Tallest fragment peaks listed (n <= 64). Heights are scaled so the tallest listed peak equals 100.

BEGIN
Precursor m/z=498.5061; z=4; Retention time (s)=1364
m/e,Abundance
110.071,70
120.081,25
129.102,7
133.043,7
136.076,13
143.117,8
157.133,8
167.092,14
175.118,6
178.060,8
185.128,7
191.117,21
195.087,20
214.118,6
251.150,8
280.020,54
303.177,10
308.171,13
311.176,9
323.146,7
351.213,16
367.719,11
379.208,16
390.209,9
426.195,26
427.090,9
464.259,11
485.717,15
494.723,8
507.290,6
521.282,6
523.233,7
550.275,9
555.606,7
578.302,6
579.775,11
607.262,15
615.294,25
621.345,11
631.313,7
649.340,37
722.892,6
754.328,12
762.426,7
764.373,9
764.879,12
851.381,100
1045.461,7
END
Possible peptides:
#1 VNLHGGAIALGHPFGC(+57.02)SGAR (99%)
Mods: carbamidomethylation on C16 | Formula: C86H135N29O24S | Calculated mass: 1989.9955 Da | Cleavages seen: 17 of 19 | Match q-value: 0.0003
Annotated peaks:
851.381 y8
110.071 imm. H
649.340 b7
426.195 y8^2
120.081 imm. F
615.294 y12^2
195.087 HG internal
379.208 ALGH internal
485.717 y9-H2O^2
607.262 y6
167.092 HG-CO internal
308.171 LHG internal
754.328 y7
764.879 y16^2 isotope
621.345 a7
579.775 y11^2
464.259 b4
303.177 y3
764.373 y16^2
390.209 y4
157.133 AI-CO internal
494.723 y9^2
251.150 LH internal
323.146 HGGA internal
523.233 y10^2
762.426 b8
1045.461 y10
185.128 AI internal
555.606 y17^3
631.313 y19^3
133.043 imm. C(cam)
175.118 y1
578.302 b6
521.282 b5
214.118 b2

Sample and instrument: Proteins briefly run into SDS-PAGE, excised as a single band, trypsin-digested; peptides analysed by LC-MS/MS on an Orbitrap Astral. Conditions of this sample: material: biological traces on historical clothing; extract: SDS-PAGE single band, trypsin digest. Digestion: trypsin. The instrument in this experiment was Orbitrap Astral.